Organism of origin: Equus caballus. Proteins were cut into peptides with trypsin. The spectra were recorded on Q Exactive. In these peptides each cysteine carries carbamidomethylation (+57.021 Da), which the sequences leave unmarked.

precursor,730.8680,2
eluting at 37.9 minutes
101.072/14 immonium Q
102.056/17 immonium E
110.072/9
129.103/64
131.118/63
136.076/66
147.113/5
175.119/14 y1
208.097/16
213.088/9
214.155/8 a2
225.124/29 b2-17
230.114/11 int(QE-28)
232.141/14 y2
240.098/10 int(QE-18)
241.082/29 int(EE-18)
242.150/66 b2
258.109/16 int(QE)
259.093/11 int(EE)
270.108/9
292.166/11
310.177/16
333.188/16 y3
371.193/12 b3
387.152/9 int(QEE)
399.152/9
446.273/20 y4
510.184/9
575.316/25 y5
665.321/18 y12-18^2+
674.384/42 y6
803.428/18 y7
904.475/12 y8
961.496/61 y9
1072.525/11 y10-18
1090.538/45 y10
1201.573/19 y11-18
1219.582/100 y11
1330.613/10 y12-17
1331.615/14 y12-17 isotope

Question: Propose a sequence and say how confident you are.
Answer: IQEEGTEVELTGR
Assignment confidence: near certain, 99%

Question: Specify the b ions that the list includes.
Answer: b2 and b3.

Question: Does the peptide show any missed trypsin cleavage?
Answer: None.

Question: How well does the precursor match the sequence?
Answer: Computed m/z 730.8650, giving +4.1 ppm error.